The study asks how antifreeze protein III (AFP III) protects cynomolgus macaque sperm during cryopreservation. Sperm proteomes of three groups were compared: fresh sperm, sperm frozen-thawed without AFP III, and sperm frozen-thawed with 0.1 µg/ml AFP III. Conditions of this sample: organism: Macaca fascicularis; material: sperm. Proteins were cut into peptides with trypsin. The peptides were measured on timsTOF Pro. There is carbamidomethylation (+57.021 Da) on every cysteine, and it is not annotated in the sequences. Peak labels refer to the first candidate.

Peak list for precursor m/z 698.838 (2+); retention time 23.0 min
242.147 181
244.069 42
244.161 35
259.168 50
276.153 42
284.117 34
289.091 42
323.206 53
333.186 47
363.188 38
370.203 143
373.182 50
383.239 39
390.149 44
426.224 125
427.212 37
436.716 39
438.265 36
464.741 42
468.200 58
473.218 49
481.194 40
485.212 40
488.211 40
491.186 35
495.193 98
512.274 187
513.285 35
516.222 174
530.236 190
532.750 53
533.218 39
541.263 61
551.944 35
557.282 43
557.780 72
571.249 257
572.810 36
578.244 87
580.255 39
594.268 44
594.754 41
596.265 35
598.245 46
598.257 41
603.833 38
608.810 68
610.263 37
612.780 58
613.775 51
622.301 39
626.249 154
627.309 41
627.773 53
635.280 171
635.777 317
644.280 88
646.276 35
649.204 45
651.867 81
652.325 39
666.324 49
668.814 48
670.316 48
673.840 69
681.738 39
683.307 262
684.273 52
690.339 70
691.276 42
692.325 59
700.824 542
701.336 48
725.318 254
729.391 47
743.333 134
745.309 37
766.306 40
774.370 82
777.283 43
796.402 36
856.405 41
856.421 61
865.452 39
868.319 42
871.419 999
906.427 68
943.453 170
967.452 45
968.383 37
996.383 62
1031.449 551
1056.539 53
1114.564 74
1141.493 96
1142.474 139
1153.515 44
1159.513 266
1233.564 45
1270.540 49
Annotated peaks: 725.318 (y6-H2O+) | 943.453 (y8+) | 743.333 (y6+) | 690.339 (prec-NH3++) | 906.427 (b9+) | 856.421 (y7+) | 541.263 (b6+) | 1056.539 (y9+) | 532.750 (b11++) | 473.218 (b10-H2O++) | 670.316 (y12++) | 333.186 (y2+) | 557.282 (y10++) | 284.117 (b3+)
Peptide matches: {"GPEGLSIHDGTWK": 0.90}
Modifications: none
Calculated monoisotopic mass: 1395.6783 Da
Matched intensity: 12%
Backbone bonds with an ion: 8 of 12
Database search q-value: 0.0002
Precursor neutral mass: 1395.661 Da
Specificity: one end was not made by the enzyme
Order not shown by the fragments: P2-E3, H8-D9, G10-T11, W12-K13